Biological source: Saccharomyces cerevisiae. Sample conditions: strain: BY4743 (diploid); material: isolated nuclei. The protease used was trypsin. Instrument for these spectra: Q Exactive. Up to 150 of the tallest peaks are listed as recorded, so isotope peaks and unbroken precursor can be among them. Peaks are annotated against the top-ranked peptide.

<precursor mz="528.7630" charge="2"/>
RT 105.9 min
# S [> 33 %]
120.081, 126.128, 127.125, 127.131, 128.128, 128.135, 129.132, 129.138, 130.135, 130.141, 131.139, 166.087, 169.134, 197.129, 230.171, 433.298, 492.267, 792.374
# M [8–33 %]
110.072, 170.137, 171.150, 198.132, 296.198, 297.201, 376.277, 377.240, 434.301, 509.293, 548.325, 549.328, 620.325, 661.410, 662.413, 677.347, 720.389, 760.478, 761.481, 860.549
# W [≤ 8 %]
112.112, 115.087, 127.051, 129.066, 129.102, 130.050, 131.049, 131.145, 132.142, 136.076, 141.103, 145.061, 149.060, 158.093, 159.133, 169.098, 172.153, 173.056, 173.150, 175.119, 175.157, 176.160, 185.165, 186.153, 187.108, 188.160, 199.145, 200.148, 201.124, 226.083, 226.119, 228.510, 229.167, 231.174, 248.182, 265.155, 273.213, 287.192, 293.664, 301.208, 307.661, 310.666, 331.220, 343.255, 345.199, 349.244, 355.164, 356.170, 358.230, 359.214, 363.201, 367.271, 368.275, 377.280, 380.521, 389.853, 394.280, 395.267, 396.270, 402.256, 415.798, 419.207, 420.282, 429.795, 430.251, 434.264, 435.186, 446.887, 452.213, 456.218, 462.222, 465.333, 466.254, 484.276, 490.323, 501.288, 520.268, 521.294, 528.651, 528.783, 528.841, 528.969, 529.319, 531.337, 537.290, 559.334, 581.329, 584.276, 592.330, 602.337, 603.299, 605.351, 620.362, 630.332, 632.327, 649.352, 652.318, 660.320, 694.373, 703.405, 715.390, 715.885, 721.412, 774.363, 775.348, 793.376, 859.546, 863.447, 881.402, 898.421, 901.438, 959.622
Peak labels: 166.087 [y1+] | 265.155 [y2+] | 377.240 [b1+] | 492.267 [b2+] | 620.325 [b3+] | 677.347 [b4+] | 792.374 [b5+] | 603.299 [b3-NH3+] | 660.320 [b4-NH3+] | 774.363 [b5-H2O+] | 775.348 [b5-NH3+] | 349.244 [a1+] | 592.330 [a3+] | 649.352 [a4+] | 120.081 [immonium F] | 230.171 [cleaved tag] | 126.128 [reporter ion] | 127.125 [reporter ion] | 127.131 [reporter ion] | 128.128 [reporter ion] | 128.135 [reporter ion] | 129.132 [reporter ion] | 129.138 [reporter ion] | 130.135 [reporter ion] | 130.141 [reporter ion] | 131.139 [reporter ion] | 131.145 [reporter ion] | 132.142 [reporter ion isotope] | 231.174 [cleaved tag isotope] | 793.376 [b5+ isotope]
Top hit: (tmt)-FDQGDVF - 0.98
Error: -1.2 ppm | Share of listed intensity explained: 57% | Cleavages seen: 6 of 6 | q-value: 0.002 | Measured neutral mass: 1055.511 Da | Order not fixed by the main ion series: none